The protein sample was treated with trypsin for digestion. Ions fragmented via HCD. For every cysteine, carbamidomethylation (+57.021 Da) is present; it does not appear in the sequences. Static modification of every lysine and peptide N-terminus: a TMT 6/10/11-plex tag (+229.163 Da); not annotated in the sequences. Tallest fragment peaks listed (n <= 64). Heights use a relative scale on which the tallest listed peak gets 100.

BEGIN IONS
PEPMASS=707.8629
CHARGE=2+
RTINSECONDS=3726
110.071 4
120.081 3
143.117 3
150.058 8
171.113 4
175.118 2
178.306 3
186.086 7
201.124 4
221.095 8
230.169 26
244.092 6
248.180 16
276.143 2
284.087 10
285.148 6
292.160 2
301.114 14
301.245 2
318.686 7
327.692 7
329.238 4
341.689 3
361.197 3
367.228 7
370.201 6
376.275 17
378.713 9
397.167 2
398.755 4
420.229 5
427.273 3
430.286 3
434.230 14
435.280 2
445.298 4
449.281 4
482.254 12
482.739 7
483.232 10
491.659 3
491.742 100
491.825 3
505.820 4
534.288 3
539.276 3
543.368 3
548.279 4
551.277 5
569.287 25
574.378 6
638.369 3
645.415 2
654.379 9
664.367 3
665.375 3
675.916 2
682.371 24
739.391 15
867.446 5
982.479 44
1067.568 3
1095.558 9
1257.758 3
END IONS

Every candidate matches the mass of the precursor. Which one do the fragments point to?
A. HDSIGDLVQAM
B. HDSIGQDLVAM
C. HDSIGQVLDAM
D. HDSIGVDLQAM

B: HDSIGQDLVAM.

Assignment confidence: 99%
Peak annotations: [(110.071, "imm. H"), (143.117, "internal IG-CO"), (150.058, "y1"), (171.113, "internal IG"), (186.086, "internal GQ"), (201.124, "internal SI"), (221.095, "y2"), (230.169, "tag ion"), (244.092, "internal QD"), (301.114, "internal GQD"), (361.197, "b5-H2O^2+"), (367.228, "b1"), (370.201, "b5^2+"), (434.230, "b6^2+"), (482.254, "b2"), (482.739, "b7-H2O^2+"), (483.232, "b7-NH3^2+"), (491.742, "b7^2+"), (539.276, "b8-H2O^2+"), (548.279, "y5"), (551.277, "b3-H2O"), (569.287, "b3"), (654.379, "a4"), (664.367, "b4-H2O"), (682.371, "b4"), (739.391, "b5"), (867.446, "b6"), (982.479, "b7"), (1067.568, "a8"), (1095.558, "b8")]